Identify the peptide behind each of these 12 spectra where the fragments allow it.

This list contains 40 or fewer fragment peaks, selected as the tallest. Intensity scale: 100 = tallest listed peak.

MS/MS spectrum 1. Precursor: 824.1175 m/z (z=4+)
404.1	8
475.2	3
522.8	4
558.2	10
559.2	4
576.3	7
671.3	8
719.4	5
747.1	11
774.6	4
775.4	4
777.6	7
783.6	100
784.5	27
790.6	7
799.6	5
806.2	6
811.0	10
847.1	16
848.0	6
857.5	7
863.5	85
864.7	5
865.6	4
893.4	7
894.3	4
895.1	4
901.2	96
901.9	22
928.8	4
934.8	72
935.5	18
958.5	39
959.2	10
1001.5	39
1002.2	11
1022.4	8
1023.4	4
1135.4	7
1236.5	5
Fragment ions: nothing assigned
What it could be: unidentified

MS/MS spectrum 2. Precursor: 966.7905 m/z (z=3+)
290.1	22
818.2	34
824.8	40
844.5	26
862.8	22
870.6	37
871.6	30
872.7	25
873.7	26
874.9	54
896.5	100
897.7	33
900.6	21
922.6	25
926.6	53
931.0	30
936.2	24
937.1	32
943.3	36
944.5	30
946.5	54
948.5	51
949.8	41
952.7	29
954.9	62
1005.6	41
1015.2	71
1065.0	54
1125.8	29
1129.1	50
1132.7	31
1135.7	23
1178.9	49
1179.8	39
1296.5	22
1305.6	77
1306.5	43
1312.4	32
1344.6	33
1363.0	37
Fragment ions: nothing assigned
What it could be: no reliable match

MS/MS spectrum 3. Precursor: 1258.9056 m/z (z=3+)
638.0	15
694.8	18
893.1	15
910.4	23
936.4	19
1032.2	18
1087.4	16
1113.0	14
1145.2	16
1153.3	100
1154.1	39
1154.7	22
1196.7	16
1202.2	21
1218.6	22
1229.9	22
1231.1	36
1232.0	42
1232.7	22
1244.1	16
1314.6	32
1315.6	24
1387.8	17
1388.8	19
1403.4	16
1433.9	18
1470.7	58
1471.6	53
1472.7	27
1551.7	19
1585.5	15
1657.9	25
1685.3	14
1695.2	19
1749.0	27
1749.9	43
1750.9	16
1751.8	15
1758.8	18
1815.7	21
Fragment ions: {"910.4": "y(7)", "1314.6": "y(10) +FQE", "1470.7": "y(12) +GV", "1585.5": "y(13) +N[Deamidated]", "1113.0": "y(18)++", "638.0": "b(10)++", "1387.8": "b(11) +L", "694.8": "b(11)++", "893.1": "b(14)++ +YYA", "1153.3": "b(18)++", "1231.1": "b(20)++ +GV", "1315.6": "y(10) 13C", "1471.6": "y(12) 13C"}
What it could be: {"RHPYFYAPELLYYANKYN[Deamidated]GVFQEC[Carbamidomethyl]C[Carbamidomethyl]QAEDK": "85%", "another sequence or form": "15%"}
Modifications: deamidation on N18, carbamidomethylation on C24 and carbamidomethylation on C25
Precursor error: +0.8 ppm
Backbone bonds with an ion: 8 of 29
From protein: Albumin (ALB, P02769)
Taxon: Bos taurus
Residues whose order the peaks leave open: R1-L10, Y13-A14, N15-Y17, G19-V20, F21-E23, C24-K30

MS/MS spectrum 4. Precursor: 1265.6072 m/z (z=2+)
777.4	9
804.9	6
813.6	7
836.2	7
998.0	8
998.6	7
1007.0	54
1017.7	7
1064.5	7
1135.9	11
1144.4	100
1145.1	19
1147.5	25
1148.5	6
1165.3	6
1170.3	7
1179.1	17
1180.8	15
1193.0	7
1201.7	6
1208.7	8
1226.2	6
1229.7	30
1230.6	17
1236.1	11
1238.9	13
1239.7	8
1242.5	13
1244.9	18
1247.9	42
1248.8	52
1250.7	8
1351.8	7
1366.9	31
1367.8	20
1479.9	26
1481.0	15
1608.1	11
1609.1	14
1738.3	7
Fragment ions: {"813.6": "y(7)", "1017.7": "y(9) +GF", "1180.8": "y(10) +Y", "1366.9": "y(12) +GE", "1479.9": "y(13) +L", "1608.1": "y(14) +K", "804.9": "y(14)++", "1144.4": "y(19)++", "1201.7": "y(20)++ +N", "1135.9": "y(19)-H2O++", "777.4": "b(6)-NH3", "1147.5": "b(9)-NH3", "1007.0": "y(17)++ or b(17)-H2O++", "1148.5": "b(9)-NH3 13C", "1367.8": "y(12) 13C", "1481.0": "y(13) 13C"}
What it could be: {"QNC[Carbamidomethyl]DQ[Deamidated]FEKLGEYGFQNALIVR": "70%", "QN[Deamidated]C[Carbamidomethyl]DQFEKLGEYGFQNALIVR": "20%", "another sequence or form": "10%"}
Too few site-determining ions to place the modification firmly.
From protein: Albumin (ALB, P02769)
Taxon: Bos taurus

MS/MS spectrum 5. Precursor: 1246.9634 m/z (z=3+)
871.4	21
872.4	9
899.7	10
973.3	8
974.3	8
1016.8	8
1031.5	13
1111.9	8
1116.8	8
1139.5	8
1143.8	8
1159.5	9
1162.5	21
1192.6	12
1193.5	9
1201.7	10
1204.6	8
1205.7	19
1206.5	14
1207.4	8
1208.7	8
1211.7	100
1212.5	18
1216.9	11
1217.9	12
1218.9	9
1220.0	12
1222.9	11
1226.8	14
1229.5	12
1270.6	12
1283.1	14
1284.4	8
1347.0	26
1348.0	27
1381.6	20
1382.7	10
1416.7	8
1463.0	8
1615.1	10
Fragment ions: {"871.4": "y(7)", "1031.5": "y(8) +C[Carbamidomethyl]", "1159.5": "y(9) +Q", "1111.9": "y(18)++", "1116.8": "y(28)+++", "1226.8": "b(21)++", "1270.6": "y(10)-NH3", "1229.5": "b(10)-H2O", "1217.9": "b(21)-H2O++ or y(20)++", "872.4": "y(7) 13C"}
What it could be: {"FKDLGEEH[Oxidation]FKGLVLIAFSQYLQQC[Carbamidomethyl]PFDEHVK": "25%", "another sequence or form": "75%"}

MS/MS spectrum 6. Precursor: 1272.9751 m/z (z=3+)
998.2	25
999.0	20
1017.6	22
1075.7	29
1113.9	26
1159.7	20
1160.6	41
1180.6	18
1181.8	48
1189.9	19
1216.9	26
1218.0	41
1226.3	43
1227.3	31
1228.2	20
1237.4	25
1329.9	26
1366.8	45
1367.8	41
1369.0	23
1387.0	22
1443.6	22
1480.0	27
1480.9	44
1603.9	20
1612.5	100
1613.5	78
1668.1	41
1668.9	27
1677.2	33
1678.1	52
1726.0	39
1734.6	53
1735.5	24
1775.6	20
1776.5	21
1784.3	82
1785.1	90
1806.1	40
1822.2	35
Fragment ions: {"1017.6": "y(9)", "1180.6": "y(10) +Y", "1366.8": "y(12) +GE", "1480.0": "y(13) +L", "1329.9": "y(22)++", "1612.5": "y(27)++", "1075.7": "y(27)+++", "1677.2": "y(28)++ +E", "1734.6": "y(29)++ +D", "1784.3": "y(30)++ +V", "1189.9": "y(30)+++", "1159.7": "b(10)", "1806.1": "b(15)", "1226.3": "b(20)++", "1822.2": "b(31)++", "1367.8": "y(12) 13C"}
What it could be: {"HLVDEPQNLIKQN[Deamidated]C[Carbamidomethyl]DQFEKLGEYGFQNALIVR": "25%", "HLVDEPQNLIKQ[Deamidated]NC[Carbamidomethyl]DQFEKLGEYGFQNALIVR": "20%", "HLVDEPQNLIKQNC[Carbamidomethyl]DQ[Deamidated]FEKLGEYGFQNALIVR": "20%", "HLVDEPQ[Deamidated]NLIKQNC[Carbamidomethyl]DQFEKLGEYGFQNALIVR": "10%", "another sequence or form": "25%"}
Too few site-determining ions to place the modification firmly.

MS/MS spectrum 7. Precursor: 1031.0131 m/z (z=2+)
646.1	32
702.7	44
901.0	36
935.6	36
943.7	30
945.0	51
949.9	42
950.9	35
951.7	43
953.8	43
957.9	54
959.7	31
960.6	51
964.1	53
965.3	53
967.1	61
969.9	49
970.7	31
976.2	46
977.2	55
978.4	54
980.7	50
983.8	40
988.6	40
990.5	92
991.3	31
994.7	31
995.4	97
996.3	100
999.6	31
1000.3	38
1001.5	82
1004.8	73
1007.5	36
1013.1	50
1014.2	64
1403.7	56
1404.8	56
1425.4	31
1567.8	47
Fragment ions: nothing assigned
What it could be: unassigned

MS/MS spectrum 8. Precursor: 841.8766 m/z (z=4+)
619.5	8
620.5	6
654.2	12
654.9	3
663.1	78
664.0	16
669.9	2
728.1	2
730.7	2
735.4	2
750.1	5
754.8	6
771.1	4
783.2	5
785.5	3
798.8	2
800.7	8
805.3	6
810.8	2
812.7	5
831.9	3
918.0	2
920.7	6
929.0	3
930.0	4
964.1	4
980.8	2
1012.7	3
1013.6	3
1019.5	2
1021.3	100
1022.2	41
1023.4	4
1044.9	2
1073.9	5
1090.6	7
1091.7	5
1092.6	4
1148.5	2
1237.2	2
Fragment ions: nothing assigned
What it could be: none found

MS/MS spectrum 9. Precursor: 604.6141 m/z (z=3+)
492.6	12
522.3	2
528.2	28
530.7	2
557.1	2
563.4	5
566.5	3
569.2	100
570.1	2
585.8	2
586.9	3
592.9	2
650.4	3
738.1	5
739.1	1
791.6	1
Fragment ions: {"650.4": "y(5)", "528.2": "y(13)+++"}
What it could be: {"DDPH[Oxidation]AC[Carbamidomethyl]YSTVFDKLK": "20%", "DDP[Oxidation]HAC[Carbamidomethyl]YSTVFDKLK": "20%", "another sequence or form": "60%"}
Too few site-determining ions to place the modification firmly.

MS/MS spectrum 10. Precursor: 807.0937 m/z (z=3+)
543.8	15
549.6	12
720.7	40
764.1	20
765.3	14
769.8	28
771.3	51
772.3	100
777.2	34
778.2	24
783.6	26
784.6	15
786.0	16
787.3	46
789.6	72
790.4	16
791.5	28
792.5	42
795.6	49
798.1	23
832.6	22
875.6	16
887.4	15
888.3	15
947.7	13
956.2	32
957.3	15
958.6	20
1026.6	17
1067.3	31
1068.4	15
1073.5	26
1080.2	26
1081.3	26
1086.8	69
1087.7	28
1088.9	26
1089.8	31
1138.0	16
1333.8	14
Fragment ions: nothing assigned
What it could be: unassigned

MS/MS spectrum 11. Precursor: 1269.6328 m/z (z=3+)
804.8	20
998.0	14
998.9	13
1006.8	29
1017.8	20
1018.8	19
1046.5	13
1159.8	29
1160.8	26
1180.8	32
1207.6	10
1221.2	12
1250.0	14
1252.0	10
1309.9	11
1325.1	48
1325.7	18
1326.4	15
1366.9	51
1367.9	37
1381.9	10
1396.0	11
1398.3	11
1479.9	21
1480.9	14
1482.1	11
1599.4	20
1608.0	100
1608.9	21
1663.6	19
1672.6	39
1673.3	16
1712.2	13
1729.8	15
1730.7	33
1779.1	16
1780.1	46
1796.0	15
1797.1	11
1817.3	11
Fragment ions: {"1017.8": "y(9)", "1180.8": "y(10) +Y", "1309.9": "y(11) +E", "1366.9": "y(12) +G", "1479.9": "y(13) +L", "1608.0": "y(14) +K", "804.8": "y(14)++", "1006.8": "y(17)++ +QFE", "1325.1": "y(22)++", "1779.1": "y(30)++", "1046.5": "b(9)", "1159.8": "b(10) +I", "1796.0": "b(15)", "1221.2": "b(20)++", "1250.0": "b(21)++ +G", "1396.0": "b(23)++ +EY", "1817.3": "b(31)++", "1160.8": "b(10) 13C", "1367.9": "y(12) 13C", "1480.9": "y(13) 13C", "1608.9": "y(14) 13C", "1797.1": "b(15) 13C"}
What it could be: {"HLVDEPQNLIKQNC[Trioxidation]DQFEKLGEYGFQNALIVR": "35%", "another sequence or form": "65%"}

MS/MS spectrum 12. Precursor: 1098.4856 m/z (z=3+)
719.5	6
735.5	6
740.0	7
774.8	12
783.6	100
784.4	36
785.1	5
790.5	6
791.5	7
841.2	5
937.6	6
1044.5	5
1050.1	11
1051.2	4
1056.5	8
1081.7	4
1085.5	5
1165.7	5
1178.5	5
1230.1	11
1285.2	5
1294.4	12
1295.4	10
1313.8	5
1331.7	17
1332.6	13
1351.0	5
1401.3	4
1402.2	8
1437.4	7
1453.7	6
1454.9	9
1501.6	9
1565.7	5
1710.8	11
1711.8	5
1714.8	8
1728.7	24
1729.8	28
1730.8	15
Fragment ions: {"937.6": "y(8)", "1331.7": "y(11) +AC[Carbamidomethyl]Y", "1565.7": "y(13) +PH", "783.6": "y(13)++", "841.2": "y(14)++ +D", "1294.4": "y(21)++", "1351.0": "y(22)++ +L", "1401.3": "y(23)++ +T", "1501.6": "y(25)++ +EA", "1728.7": "b(14)", "1453.7": "b(24)++", "1285.2": "y(21)-H2O++", "1710.8": "b(14)-H2O", "774.8": "y(13)-H2O++ or y(13)-NH3++", "1050.1": "b(26)+++ or y(26)-NH3+++", "1332.6": "y(11) 13C", "1711.8": "b(14)-H2O 13C", "1729.8": "b(14) 13C"}
What it could be: {"EYEATLE[Methyl]EC[Carbamidomethyl]C[Carbamidomethyl]AKDDPHAC[Carbamidomethyl]YSTVFDKLK": "10%", "EYEATLEE[Methyl]C[Carbamidomethyl]C[Carbamidomethyl]AKDDPHAC[Carbamidomethyl]YSTVFDKLK": "10%", "EYEATLEEC[Carbamidomethyl]C[Carbamidomethyl]AKD[Methyl]DPHAC[Carbamidomethyl]YSTVFDKLK": "10%", "another sequence or form": "70%"}
Too few site-determining ions to place the modification firmly.

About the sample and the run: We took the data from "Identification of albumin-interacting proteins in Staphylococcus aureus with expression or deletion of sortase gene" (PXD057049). Source species: Staphylococcus aureus. The sample: genotype: wild type; treatment: albumin bait; extract: albumin pull-down. The peptides come from proteins digested with trypsin. Note that the data were acquired on LTQ Orbitrap Elite with CID fragmentation. The fragment scans are low resolution (about ±0.5 m/z).